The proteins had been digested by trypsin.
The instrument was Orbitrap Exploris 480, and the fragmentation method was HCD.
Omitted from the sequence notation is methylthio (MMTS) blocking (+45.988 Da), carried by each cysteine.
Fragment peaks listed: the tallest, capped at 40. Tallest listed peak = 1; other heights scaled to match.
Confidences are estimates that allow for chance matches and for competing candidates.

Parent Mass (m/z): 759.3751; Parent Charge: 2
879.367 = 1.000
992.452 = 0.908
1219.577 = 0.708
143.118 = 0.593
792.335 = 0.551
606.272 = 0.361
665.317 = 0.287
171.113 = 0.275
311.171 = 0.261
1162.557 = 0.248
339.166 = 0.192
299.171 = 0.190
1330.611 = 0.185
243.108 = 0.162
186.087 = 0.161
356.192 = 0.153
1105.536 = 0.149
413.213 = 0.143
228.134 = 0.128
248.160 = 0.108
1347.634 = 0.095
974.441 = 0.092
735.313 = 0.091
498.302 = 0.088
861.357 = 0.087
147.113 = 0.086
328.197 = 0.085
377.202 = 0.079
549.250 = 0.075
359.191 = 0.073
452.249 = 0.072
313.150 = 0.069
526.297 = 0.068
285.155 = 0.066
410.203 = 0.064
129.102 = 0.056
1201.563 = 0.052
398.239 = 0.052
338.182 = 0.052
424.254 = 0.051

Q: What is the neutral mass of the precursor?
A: 1516.736 Da. Working: subtract the proton mass 1.00728 from the m/z, then multiply by 2.

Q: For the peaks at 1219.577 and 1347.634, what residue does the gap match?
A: The gap is 128.057, which matches glutamine (Q), residue mass 128.059.

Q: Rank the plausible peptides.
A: AVQGGILSGEGGDETK
Match confidence: 0.99

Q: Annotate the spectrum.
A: 129.102 = y1-H2O; 143.118 = a2; 147.113 = y1; 171.113 = b2; 186.087 = int(QG); 228.134 = int(VQ); 243.108 = int(QGG); 248.160 = y2; 285.155 = int(VQG); 299.171 = b3; 328.197 = a4; 338.182 = b4-H2O; 339.166 = b4-NH3; 356.192 = b4; 359.191 = y3-H2O; 377.202 = y3; 413.213 = b5; 498.302 = a6; 526.297 = b6; 549.250 = y5; 606.272 = y6; 665.317 = y14-H2O++; 735.313 = y7; 792.335 = y8; 861.357 = y9-H2O; 879.367 = y9; 974.441 = y10-H2O; 992.452 = y10; 1105.536 = y11; 1162.557 = y12; 1201.563 = y13-H2O; 1219.577 = y13; 1330.611 = y14-NH3; 1347.634 = y14

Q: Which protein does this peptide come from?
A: Uncharacterized protein (AXG93_4324s1140, A0A176VZV9), residues 400 to 415.

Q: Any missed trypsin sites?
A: No missed sites.

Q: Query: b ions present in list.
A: b2, b3, b4, b5 and b6.

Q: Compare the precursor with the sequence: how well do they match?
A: m/z calculated: 759.3757. Resulting error: -0.8 ppm.